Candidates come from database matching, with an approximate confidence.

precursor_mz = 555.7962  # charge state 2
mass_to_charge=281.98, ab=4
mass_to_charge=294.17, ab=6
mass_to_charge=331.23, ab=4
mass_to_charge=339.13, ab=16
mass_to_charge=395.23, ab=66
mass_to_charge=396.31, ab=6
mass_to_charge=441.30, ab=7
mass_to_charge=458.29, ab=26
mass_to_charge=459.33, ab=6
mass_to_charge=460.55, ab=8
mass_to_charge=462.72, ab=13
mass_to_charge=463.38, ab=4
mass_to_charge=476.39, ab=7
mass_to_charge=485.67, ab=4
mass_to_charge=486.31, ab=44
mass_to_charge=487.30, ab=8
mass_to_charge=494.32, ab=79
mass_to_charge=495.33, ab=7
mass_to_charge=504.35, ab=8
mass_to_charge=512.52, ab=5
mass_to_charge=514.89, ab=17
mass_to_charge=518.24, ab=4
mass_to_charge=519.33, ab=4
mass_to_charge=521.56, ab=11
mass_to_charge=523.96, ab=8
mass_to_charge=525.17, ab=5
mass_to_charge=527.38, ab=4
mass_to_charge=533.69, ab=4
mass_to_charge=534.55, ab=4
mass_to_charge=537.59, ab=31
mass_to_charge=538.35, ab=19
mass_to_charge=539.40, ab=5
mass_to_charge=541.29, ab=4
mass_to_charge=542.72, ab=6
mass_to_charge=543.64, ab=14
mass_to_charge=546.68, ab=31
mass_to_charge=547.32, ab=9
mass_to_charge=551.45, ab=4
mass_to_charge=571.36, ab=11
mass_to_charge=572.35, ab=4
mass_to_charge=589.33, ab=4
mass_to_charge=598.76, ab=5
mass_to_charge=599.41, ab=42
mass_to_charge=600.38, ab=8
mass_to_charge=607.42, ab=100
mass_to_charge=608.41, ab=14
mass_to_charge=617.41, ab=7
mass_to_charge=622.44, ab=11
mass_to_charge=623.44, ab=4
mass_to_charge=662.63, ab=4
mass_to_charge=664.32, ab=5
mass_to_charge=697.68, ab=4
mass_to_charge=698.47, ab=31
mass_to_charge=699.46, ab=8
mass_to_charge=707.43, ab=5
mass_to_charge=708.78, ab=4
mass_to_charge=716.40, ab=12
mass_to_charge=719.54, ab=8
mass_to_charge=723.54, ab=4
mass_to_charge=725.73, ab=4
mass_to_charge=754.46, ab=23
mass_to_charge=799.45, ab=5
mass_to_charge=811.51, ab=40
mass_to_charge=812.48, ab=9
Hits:
1. EGLGFIVTM[Oxidation]K (confidence 99%)
Modifications: oxidation on M9
Elemental formula: C50H83N11O15S
Error: -1.1 ppm
Intensity explained: 66%
Cleavages seen: 7 of 9
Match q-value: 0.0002
Stretches of unproven order: E1-G2, M9-K10
Marked peaks: y5 (607.42), y4 (494.32), y3 (395.23), b5-H2O (486.31), b6-H2O (599.41), y7 (811.51), b7-H2O (698.47), parent-H2O++ (546.68), y6 (754.46), b4-H2O (339.13), y5 isotope (608.41), y8++ (462.72), b7 (716.40), y7 isotope (812.48), b7-H2O isotope (699.46), b5 (504.35), b5-H2O isotope (487.30), b6-H2O isotope (600.38), y4 isotope (495.33), b6 (617.41), y2 (294.17), y3 isotope (396.31), b8-H2O (799.45)

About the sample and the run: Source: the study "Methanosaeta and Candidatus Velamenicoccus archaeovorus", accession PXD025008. The sample: run type: fraction series; organism: Methanosaeta and Candidatus Velamenicoccus archaeovorus (enrichment culture); material: cells; medium: methanogenic medium with limonene as carbon source; extract: 10 000 S pellet (10kS cells); fraction: gel slice 01. Enzyme used for proteolysis: trypsin. Note that the data were acquired on LTQ Orbitrap Velos with CID fragmentation. Fragment tolerance: 0.5 m/z.